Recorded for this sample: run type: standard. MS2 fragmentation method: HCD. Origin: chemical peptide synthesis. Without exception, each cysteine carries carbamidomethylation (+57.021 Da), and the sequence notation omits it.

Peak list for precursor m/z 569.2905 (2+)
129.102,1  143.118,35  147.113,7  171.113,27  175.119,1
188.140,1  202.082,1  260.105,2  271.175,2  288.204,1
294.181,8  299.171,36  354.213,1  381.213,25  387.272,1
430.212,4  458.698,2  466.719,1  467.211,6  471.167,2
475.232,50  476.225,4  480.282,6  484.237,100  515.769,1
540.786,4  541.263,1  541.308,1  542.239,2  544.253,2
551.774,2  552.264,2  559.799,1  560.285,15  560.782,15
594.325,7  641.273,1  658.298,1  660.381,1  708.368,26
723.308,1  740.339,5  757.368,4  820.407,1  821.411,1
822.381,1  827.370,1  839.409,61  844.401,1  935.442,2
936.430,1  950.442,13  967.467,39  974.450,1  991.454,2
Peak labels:
147.113,y1+ +K
294.181,y2+ +F
381.213,y3+ +S
480.282,y4+ +V
594.325,y5+ +N
708.368,y6+ +N
839.409,y7+ +M
967.467,y8+ +Q
484.237,y8++
171.113,b2+ +GI
299.171,b3+ +Q
430.212,b4+ +M
544.253,b5+ +N
658.298,b6+ +N
757.368,b7+ +V
844.401,b8+ +S
129.102,y1-H2O+
822.381,y7-NH3+
950.442,y8-NH3+
475.232,y8-H2O++
641.273,b6-NH3+
740.339,b7-NH3+
827.370,b8-NH3+
143.118,a2+
271.175,a3+
560.285,p-H2O++
560.782,p-NH3++
260.105,int. QM
Shortlist:
- GIQMNNVSFK [0.99]
Formula: C49H80N14O15S
Monoisotopic mass: 1136.5648 Da
Share of listed intensity explained: 91%
Bonds covered: 8 of 9
Order not fixed by the main ion series: G1-I2